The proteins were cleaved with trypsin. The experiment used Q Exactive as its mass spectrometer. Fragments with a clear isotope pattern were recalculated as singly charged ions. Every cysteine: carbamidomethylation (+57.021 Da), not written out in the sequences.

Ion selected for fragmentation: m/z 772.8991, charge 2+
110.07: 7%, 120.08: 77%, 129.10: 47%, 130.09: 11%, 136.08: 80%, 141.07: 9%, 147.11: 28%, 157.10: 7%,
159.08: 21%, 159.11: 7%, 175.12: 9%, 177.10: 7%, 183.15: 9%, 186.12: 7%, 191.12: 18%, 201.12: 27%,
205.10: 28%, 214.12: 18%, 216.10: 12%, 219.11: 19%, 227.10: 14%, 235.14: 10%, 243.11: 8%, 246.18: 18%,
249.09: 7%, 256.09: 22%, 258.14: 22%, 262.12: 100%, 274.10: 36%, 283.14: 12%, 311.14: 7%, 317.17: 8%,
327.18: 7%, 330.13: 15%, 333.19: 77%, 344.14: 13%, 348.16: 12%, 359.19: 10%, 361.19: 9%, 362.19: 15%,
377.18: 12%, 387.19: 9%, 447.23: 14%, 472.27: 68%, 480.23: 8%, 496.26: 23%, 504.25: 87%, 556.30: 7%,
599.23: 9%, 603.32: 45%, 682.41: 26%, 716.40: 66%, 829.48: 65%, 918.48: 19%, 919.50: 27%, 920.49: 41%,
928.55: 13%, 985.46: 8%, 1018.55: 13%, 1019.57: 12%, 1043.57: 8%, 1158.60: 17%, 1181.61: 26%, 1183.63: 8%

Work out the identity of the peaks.
b2-H2O = 141.07 | b2 = 159.08 | y1 = 175.12 | int(VGG) = 214.12 | int(GGQ) = 243.11 | b3-H2O = 256.09 | b3 = 274.10 | int(DID) = 344.14 | a4 = 359.19 | b4 = 387.19 | y4 = 447.23 | y5 = 504.25 | b6-H2O = 599.23 | y6 = 603.32 | y7 = 716.40 | y8 = 829.48 | y9 = 928.55 | y10 = 1043.57 | y11 = 1158.60

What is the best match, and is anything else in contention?
- ASDIDDVILVGGQSR - very strong

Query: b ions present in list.
b2, b3 and b4.